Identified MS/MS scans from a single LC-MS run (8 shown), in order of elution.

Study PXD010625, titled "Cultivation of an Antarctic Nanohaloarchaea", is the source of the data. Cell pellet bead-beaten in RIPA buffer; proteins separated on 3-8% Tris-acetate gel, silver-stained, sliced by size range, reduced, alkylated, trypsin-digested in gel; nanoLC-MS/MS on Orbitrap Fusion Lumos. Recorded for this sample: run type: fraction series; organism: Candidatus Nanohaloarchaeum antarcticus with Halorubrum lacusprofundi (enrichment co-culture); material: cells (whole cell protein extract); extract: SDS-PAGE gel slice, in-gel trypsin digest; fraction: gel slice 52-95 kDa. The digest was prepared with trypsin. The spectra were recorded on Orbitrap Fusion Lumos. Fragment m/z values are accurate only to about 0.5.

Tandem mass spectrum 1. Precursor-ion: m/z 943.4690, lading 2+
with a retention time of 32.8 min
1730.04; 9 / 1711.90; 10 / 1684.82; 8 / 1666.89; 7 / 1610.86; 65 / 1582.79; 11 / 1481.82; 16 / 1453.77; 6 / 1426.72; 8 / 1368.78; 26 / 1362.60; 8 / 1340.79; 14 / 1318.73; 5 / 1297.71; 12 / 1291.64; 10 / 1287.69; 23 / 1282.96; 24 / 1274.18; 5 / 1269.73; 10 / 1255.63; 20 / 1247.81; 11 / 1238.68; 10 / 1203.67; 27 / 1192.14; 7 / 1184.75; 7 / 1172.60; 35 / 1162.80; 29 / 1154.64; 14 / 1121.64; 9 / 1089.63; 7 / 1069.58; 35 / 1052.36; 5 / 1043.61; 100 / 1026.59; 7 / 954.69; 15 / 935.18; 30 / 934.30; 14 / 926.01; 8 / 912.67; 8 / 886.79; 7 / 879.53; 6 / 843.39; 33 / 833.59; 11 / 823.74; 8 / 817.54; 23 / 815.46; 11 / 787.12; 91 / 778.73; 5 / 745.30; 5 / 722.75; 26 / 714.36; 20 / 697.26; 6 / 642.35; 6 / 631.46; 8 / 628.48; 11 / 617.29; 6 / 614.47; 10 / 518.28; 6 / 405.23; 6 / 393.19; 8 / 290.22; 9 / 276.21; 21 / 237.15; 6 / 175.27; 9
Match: IAEERDEPEWLLETR (0.99)
Bond coverage: 11 of 14
Ions assigned: 175.27 y(1)+ +R; 276.21 y(2)+ +T; 405.23 y(3)+ +E; 518.28 y(4)+ +L; 631.46 y(5)+ +L; 817.54 y(6)+ +W; 1043.61 y(8)+ +PE; 1172.60 y(9)+ +E; 1287.69 y(10)+ +D; 722.75 y(11)++ +R; 787.12 y(12)++ +E; 714.36 b(6)+; 843.39 b(7)+ +E; 1069.58 b(9)+ +PE; 1255.63 b(10)+ +W; 628.48 b(10)++; 1368.78 b(11)+ +L; 1481.82 b(12)+ +L; 1610.86 b(13)+ +E; 1711.90 b(14)+ +T; 614.47 y(5)-NH3+; 1026.59 y(8)-NH3+; 1154.64 y(9)-H2O+; 1269.73 y(10)-H2O+; 1426.72 y(11)-NH3+; 1684.82 y(13)-NH3+; 697.26 b(6)-NH3+; 1238.68 b(10)-NH3+; 815.46 a(7)+; 1453.77 a(12)+; 1582.79 a(13)+; 934.30 p-H2O++

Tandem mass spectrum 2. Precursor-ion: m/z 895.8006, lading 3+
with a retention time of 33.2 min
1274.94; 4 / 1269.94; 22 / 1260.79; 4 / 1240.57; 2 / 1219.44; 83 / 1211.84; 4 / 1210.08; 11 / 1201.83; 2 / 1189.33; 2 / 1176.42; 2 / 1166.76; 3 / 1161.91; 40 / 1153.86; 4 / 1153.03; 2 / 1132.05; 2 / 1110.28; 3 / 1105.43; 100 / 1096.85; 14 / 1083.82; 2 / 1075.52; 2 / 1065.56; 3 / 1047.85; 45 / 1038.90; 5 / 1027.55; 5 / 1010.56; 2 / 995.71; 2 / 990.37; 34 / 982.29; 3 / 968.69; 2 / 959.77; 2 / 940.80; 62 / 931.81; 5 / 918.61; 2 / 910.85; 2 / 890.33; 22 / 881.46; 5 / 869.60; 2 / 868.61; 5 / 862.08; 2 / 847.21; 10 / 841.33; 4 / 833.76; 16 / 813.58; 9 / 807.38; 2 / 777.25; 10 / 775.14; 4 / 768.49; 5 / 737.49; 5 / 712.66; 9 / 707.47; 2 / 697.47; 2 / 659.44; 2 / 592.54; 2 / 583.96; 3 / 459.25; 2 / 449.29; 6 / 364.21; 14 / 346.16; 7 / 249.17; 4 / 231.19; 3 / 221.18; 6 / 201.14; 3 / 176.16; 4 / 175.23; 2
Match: FTDIDDVTLIEKEREIAAINSHR (0.99)
Bond coverage: 16 of 22
Ions assigned: 175.23 y(1)+ +R; 697.47 y(6)+; 768.49 y(7)+ +A; 881.46 y(8)+ +I; 1010.56 y(9)+ +E; 1166.76 y(10)+ +R; 583.96 y(10)++; 712.66 y(12)++ +KE; 777.25 y(13)++ +E; 833.76 y(14)++ +I; 940.80 y(16)++ +TL; 990.37 y(17)++ +V; 1047.85 y(18)++ +D; 1105.43 y(19)++ +D; 1161.91 y(20)++ +I; 1219.44 y(21)++ +D; 813.58 y(21)+++; 1269.94 y(22)++ +T; 847.21 y(22)+++; 249.17 b(2)+ +FT; 364.21 b(3)+ +D; 707.47 b(6)+ +IDD; 959.77 b(16)++; 1210.08 y(21)-H2O++; 231.19 b(2)-H2O+; 346.16 b(3)-H2O+; 459.25 b(4)-H2O+; 221.18 a(2)+

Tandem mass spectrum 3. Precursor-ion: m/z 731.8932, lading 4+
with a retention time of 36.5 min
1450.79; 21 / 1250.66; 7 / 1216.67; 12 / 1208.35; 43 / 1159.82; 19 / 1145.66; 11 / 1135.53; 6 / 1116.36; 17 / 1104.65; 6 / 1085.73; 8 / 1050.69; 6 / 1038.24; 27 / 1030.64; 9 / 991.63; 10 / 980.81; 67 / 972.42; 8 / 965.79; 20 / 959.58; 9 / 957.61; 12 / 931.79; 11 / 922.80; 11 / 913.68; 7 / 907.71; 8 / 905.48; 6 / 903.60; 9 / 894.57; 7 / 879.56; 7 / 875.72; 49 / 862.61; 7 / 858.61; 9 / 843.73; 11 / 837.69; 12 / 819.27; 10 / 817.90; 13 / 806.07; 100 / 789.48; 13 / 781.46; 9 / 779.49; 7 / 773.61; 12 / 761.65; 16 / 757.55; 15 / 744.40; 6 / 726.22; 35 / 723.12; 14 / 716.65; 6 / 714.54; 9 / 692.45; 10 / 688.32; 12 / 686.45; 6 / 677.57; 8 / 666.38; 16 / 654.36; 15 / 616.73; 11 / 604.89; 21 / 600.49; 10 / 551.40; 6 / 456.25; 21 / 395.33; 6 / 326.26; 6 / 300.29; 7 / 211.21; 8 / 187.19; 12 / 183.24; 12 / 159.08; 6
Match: SVIPLPSGVDPIDIAPHADAGITAYHAVK (0.99)
Bond coverage: 18 of 28
Ions assigned: 688.32 y(6)+; 789.48 y(7)+ +T; 395.33 y(7)++; 959.58 y(9)+ +GI; 1030.64 y(10)+ +A; 1145.66 y(11)+ +D; 1216.67 y(12)+ +A; 677.57 y(13)++ +H; 1450.79 y(14)+ +P; 726.22 y(14)++; 761.65 y(15)++ +A; 817.90 y(16)++ +I; 875.72 y(17)++ +D; 980.81 y(19)++ +PI; 654.36 y(19)+++; 1038.24 y(20)++ +D; 692.45 y(20)+++; 1116.36 y(22)++ +GV; 744.40 y(22)+++; 1159.82 y(23)++ +S; 773.61 y(23)+++; 1208.35 y(24)++ +P; 806.07 y(24)+++; 843.73 y(25)+++ +L; 913.68 y(27)+++ +IP; 187.19 b(2)+ +SV

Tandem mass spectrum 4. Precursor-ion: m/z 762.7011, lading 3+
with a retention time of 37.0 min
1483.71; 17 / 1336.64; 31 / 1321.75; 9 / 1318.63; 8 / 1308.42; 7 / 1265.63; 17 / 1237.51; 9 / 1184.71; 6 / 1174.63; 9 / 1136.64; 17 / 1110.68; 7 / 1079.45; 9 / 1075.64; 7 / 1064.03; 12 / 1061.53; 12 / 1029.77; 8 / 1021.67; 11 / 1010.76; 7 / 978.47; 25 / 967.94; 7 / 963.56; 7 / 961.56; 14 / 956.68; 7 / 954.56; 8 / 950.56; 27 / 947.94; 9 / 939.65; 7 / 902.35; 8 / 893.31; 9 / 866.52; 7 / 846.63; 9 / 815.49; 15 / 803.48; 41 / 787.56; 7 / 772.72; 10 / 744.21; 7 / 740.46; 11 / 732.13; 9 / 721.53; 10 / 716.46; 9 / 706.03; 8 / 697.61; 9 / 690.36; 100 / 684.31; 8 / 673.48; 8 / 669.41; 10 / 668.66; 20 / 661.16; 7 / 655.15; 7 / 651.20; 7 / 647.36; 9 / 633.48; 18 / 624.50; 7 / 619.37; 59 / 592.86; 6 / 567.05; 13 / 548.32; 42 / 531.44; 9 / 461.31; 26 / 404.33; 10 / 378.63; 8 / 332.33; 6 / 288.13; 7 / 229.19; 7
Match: VELSDGDVYTADAFIAASGASAR (0.99)
Bond coverage: 14 of 22
Ions assigned: 404.33 y(4)+; 461.31 y(5)+ +G; 548.32 y(6)+ +S; 619.37 y(7)+ +A; 690.36 y(8)+ +A; 803.48 y(9)+ +I; 950.56 y(10)+ +F; 1021.67 y(11)+ +A; 1136.64 y(12)+ +D; 655.15 y(14)++ +TA; 1029.77 y(21)++; 716.46 b(7)+; 815.49 b(8)+ +V; 978.47 b(9)+ +Y; 1079.45 b(10)+ +T; 1265.63 b(12)+ +AD; 633.48 b(12)++; 1336.64 b(13)+ +A; 668.66 b(13)++; 1483.71 b(14)+ +F; 673.48 y(8)-NH3+; 1061.53 b(10)-H2O+; 567.05 b(11)-H2O++; 624.50 b(12)-H2O++; 1318.63 b(13)-H2O+

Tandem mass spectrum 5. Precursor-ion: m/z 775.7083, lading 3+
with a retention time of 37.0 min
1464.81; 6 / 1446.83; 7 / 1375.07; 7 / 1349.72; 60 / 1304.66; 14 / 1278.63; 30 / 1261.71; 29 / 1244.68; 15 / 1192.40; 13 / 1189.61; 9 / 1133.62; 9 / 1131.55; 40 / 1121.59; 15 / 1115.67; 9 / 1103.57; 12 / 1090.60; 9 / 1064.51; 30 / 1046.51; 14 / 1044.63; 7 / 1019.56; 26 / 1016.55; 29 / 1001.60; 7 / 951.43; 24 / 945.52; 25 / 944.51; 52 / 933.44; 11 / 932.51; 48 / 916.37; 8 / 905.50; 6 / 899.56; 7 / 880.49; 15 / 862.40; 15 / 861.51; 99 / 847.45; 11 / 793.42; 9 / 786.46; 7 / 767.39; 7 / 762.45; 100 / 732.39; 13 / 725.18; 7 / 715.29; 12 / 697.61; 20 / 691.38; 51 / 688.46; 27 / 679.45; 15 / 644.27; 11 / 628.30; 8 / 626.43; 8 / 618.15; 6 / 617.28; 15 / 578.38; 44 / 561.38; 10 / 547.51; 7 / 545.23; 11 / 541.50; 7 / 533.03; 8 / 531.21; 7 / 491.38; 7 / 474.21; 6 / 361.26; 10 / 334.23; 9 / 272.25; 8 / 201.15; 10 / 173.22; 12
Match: AADGTDDFSAIGANSAVAISMAAAK (0.99)
Bond coverage: 14 of 24
Ions assigned: 491.38 y(5)+; 578.38 y(6)+ +S; 691.38 y(7)+ +I; 762.45 y(8)+ +A; 861.51 y(9)+ +V; 932.51 y(10)+ +A; 1019.56 y(11)+ +S; 1133.62 y(12)+ +N; 1261.71 y(14)+ +GA; 767.39 y(17)++ +SAI; 531.21 b(6)+; 793.42 b(8)+ +DF; 880.49 b(9)+ +S; 951.43 b(10)+ +A; 1064.51 b(11)+ +I; 1121.59 b(12)+ +G; 697.61 b(15)++ +ANS; 1464.81 b(16)+ +A; 201.15 y(2)-NH3+; 272.25 y(3)-NH3+; 474.21 y(5)-NH3+; 1001.60 y(11)-H2O+; 1115.67 y(12)-H2O+; 1244.68 y(14)-NH3+; 628.30 b(7)-H2O+; 1046.51 b(11)-H2O+; 1103.57 b(12)-H2O+; 561.38 b(12)++ or y(6)-NH3+

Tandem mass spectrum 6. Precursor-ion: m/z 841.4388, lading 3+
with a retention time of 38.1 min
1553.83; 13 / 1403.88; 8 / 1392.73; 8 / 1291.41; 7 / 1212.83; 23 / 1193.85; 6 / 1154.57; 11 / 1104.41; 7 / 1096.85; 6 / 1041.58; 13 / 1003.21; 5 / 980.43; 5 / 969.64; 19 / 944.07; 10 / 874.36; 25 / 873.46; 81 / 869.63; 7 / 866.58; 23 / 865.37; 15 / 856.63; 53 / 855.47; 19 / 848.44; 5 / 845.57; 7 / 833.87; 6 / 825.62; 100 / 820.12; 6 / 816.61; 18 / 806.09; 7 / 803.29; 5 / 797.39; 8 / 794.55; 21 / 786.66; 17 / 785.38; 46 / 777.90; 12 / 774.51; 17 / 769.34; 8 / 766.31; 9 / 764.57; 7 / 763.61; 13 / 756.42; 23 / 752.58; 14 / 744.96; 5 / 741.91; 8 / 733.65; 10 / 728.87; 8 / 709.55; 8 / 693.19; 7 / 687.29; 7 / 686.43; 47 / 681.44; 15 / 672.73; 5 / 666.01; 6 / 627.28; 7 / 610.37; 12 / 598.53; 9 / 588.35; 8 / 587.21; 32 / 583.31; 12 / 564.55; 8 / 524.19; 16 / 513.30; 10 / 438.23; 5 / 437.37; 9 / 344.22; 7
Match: DHSLASYVPPSGVGDALAVVGNAAVR (0.90)
Bond coverage: 13 of 25
Ions assigned: 587.21 y(6)+; 686.43 y(7)+ +V; 785.38 y(8)+ +V; 856.63 y(9)+ +A; 969.64 y(10)+ +L; 1212.83 y(13)+ +GDA; 728.87 y(16)++ +SGV; 825.62 y(18)++ +PP; 803.29 y(25)+++; 524.19 b(5)+; 774.51 b(7)+ +SY; 873.46 b(8)+ +V; 437.37 b(8)++; 1154.57 b(11)+ +PPS; 741.91 b(15)++; 1553.83 b(16)+ +A; 833.87 b(17)++ +L; 869.63 b(18)++ +A; 513.30 y(5)-NH3+; 816.61 y(18)-H2O++; 756.42 b(7)-H2O+; 855.47 b(8)-H2O+; 583.31 a(6)+; 588.35 y(6)+ 13C; 687.29 y(7)+ 13C; 874.36 b(8)+ 13C

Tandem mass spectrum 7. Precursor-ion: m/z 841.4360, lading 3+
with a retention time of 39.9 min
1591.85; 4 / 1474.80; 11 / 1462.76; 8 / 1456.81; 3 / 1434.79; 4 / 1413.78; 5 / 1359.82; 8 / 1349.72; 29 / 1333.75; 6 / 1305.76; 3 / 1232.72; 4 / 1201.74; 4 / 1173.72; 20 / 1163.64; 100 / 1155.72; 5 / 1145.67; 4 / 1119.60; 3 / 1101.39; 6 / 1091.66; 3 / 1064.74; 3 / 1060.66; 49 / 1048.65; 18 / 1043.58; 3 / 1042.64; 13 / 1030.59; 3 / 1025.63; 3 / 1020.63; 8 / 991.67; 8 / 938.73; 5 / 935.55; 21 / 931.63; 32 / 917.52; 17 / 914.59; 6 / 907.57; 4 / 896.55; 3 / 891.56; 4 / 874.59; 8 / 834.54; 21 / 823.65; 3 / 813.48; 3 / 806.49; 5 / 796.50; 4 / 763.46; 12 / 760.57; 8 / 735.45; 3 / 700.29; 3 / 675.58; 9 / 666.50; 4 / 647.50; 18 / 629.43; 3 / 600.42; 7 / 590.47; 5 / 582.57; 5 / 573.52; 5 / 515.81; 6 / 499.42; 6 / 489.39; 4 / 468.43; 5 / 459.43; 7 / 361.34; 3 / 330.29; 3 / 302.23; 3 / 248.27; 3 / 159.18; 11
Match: RGVADTYATIDWIEGNLGTQLTK (0.99)
Bond coverage: 17 of 22
Ions assigned: 248.27 y(2)+ +TK; 361.34 y(3)+ +L; 489.39 y(4)+ +Q; 590.47 y(5)+ +T; 647.50 y(6)+ +G; 760.57 y(7)+ +L; 874.59 y(8)+ +N; 931.63 y(9)+ +G; 1060.66 y(10)+ +E; 1173.72 y(11)+ +I; 1359.82 y(12)+ +W; 1474.80 y(13)+ +D; 499.42 b(5)+; 600.42 b(6)+ +T; 763.46 b(7)+ +Y; 834.54 b(8)+ +A; 935.55 b(9)+ +T; 468.43 b(9)++; 1048.65 b(10)+ +I; 1163.64 b(11)+ +D; 1349.72 b(12)+ +W; 675.58 b(12)++; 1462.76 b(13)+ +I; 1591.85 b(14)+ +E; 796.50 b(14)++; 938.73 b(17)++ +GNL; 629.43 y(6)-H2O+; 914.59 y(9)-NH3+; 1042.64 y(10)-H2O+; 1456.81 y(13)-H2O+; 917.52 b(9)-H2O+; 1030.59 b(10)-H2O+; 1145.67 b(11)-H2O+; 666.50 b(12)-H2O++; 735.45 a(7)+; 806.49 a(8)+; 907.57 a(9)+; 1020.63 a(10)+; 159.18 imm W

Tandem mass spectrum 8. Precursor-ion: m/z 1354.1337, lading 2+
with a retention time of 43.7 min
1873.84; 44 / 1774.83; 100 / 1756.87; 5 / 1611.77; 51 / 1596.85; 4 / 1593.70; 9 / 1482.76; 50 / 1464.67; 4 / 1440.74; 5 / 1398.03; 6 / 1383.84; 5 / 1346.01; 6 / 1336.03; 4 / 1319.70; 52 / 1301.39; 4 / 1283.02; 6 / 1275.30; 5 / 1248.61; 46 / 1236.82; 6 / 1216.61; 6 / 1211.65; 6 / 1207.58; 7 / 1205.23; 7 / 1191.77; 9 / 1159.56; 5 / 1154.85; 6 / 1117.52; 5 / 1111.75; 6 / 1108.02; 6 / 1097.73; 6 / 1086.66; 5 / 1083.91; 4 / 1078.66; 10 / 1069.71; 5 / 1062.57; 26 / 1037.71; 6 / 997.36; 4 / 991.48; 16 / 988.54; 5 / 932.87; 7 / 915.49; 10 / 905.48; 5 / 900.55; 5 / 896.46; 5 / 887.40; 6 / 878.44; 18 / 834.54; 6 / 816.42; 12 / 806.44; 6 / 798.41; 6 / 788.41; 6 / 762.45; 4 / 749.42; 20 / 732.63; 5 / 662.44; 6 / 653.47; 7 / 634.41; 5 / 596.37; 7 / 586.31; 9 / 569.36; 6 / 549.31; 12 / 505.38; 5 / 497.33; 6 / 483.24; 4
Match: LGTEGGVGYVYEYAGEAIESLGMEGR (0.99)
Bond coverage: 13 of 25
Ions assigned: 549.31 y(5)+; 662.44 y(6)+ +L; 749.42 y(7)+ +S; 878.44 y(8)+ +E; 991.48 y(9)+ +I; 1062.57 y(10)+ +A; 1191.77 y(11)+ +E; 1248.61 y(12)+ +G; 1319.70 y(13)+ +A; 1482.76 y(14)+ +Y; 1611.77 y(15)+ +E; 1774.83 y(16)+ +Y; 1873.84 y(17)+ +V; 834.54 b(9)+; 1464.67 y(14)-H2O+; 1593.70 y(15)-H2O+; 1756.87 y(16)-H2O+; 497.33 b(6)-H2O+; 596.37 b(7)-H2O+; 653.47 b(8)-H2O+; 816.42 b(9)-H2O+; 915.49 b(10)-H2O+; 1078.66 b(11)-H2O+; 1207.58 b(12)-H2O+; 586.31 a(7)+; 905.48 a(10)+